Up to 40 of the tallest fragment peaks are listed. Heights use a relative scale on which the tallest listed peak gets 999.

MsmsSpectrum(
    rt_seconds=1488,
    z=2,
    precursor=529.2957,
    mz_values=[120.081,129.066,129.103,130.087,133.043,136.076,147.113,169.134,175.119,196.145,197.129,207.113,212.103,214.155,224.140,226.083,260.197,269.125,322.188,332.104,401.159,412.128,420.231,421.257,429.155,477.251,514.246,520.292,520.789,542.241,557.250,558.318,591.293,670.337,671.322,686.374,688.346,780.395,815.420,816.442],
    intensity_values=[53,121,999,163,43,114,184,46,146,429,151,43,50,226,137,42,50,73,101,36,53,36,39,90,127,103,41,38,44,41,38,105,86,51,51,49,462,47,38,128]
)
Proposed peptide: QIKPNGC[+57.0215]LK
Match confidence: 99%
PTMs: carbamidomethylation on C7 | Formula: C45H80N14O13S | Calculated monoisotopic mass: 1056.5750 Da | Bond coverage: 7 of 8 | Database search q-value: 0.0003 | Protein match: Uncharacterized protein (TDE_0017, Q73RR8) | Protein positions: 77-85 | Neutral mass: 1056.577 Da
Assigned peaks: 129.103: y1-H2O, 130.087: y1-NH3, 133.043: imm(C(cam)), 147.113: y1, 214.155: a2, 224.140: b2-H2O, 260.197: y2, 269.125: int. PNG, 332.104: int. NGC[+57.0215], 420.231: y3, 429.155: int. PNGC[+57.0215], 477.251: y4, 520.292: prec-H2O++, 542.241: int. PNGC[+57.0215]L, 591.293: y5, 671.322: y6-NH3, 688.346: y6, 816.442: y7

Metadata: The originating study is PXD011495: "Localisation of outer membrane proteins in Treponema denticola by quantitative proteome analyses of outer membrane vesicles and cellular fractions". Sample: Treponema denticola ATCC 35405. Conditions of this sample: strain: ATCC 35405. Digested with trypsin. MS2 spectra: HCD, acquired on Q Exactive.